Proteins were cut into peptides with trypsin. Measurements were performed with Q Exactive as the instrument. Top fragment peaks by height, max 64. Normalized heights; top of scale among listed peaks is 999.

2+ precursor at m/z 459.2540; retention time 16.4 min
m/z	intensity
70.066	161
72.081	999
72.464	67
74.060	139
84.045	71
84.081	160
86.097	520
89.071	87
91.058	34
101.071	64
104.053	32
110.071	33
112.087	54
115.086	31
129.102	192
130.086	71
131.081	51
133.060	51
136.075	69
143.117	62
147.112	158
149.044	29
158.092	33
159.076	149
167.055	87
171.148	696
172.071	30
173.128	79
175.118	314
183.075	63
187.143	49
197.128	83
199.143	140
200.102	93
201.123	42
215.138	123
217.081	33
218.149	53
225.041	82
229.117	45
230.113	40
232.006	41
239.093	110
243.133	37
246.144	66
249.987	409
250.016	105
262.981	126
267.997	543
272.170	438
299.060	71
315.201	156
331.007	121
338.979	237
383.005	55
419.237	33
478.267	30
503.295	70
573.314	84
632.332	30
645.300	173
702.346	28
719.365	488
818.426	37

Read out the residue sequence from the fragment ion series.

The uncharged mass of the precursor at m/z 459.2540 (2+) is 916.493 Da.

y ions: C-terminus first, starting mass water plus a proton (19.018):
y1 175.118: +156.100 = R
y(n) 503.295: +328.177 = an unread stretch
y(n) 632.332: +129.037 = E
y(n) 719.365: +87.033 = S
y(n) 818.426: +99.061 = V
Remaining mass between the last y ion and MH+: 99.07 = V

These singly charged ions give only part of the sequence: VVSE[328.177 Da]R.

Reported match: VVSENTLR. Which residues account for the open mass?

NTL weighs 328.175, for the gap of 328.177.
Its calculated mass is 916.498 Da, and the precursor gives 916.493.

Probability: 0.99
Ions assigned: 72.081: V immonium; 74.060: T immonium; 84.045: E-H2O immonium; 86.097: L/I immonium; 112.087: R-NH3 immonium; 158.092: y1-NH3; 171.148: a2; 175.118: y1; 199.143: b2; 503.295: y4; 632.332: y5; 702.346: y6-NH3; 719.365: y6; 818.426: y7